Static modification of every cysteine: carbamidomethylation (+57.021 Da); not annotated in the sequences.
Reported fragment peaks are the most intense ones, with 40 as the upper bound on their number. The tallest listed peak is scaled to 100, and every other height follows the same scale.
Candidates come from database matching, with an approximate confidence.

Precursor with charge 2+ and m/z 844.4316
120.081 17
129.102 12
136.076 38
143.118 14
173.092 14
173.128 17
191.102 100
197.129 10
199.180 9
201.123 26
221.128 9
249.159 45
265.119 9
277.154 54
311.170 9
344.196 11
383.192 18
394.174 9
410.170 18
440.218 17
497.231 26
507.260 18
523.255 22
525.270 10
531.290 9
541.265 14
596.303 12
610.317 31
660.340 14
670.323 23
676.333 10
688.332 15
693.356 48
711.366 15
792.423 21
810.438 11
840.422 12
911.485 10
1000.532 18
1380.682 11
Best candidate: LYYTFPVGENLTVTA
Confidence in the match: high
Alternatives: none found
Calculated mass: 1686.8505 Da; Bonds covered: 5 of 14; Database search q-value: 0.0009; Precursor neutral mass: 1686.849 Da; Cleavage: one end was not made by the enzyme; Order not shown by the fragments: L1-Y2, P6-V13, T14-A15
Fragment assignments: [(191.102, "y(2)"), (277.154, "b(2)"), (249.159, "a(2)"), (136.076, "immonium Y"), (610.317, "int. PVGENL"), (201.123, "int. TV"), (497.231, "int. PVGEN"), (670.323, "b(5)-18"), (523.255, "b(4)-18"), (1000.532, "y(10)"), (383.192, "int. PVGE"), (120.081, "immonium F"), (440.218, "b(3)"), (173.128, "int. TV-28"), (688.332, "b(5)"), (541.265, "b(4)"), (660.340, "a(5)"), (173.092, "y(2)-18"), (1380.682, "b(12)-18"), (344.196, "int. FPV"), (197.129, "int. PV"), (265.119, "int. YT")]

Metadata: The sample: organism: Synechococcus; treatment: cyanophage infection. Protein cleavage by trypsin. Precursors were fragmented using HCD; instrument: Q Exactive.